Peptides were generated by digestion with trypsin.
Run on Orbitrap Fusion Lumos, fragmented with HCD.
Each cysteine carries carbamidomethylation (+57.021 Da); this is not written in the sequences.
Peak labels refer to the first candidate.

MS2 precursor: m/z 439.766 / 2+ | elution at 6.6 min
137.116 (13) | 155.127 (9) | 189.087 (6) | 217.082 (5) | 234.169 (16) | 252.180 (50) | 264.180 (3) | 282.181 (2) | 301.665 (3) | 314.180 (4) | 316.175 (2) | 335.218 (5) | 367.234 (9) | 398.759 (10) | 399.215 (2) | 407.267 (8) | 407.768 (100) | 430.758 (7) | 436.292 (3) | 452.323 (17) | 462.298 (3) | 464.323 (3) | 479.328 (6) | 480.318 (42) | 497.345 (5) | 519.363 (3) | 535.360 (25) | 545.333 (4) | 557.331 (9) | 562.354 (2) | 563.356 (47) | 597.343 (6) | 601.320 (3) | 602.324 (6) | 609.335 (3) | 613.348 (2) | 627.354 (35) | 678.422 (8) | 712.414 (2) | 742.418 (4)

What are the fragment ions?
y1 +K[Label:13C(6)15N(2)] (155.127) | y2 +P (252.180) | y3 +M[Oxidation] (399.215) | y5 +TI (613.348) | y6 +V (712.414) | b3 +R[Label:13C(6)15N(4)]VT (367.234) | b4 +I (480.318) | b5 +M[Oxidation] (627.354) | b5(2+) (314.180) | y1-H2O (137.116) | y2-H2O (234.169) | y3-CH4SO (335.218) | b5-CH4SO (563.356) | b5-H2O (609.335) | a4 (452.323) | precursor-CH4SO(2+) (407.768) | precursor-H2O(2+) (430.758)

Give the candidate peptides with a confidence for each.
R[Label:13C(6)15N(4)]VTIM[Oxidation]PK[Label:13C(6)15N(2)]
Probability: 0.99
Next best: none found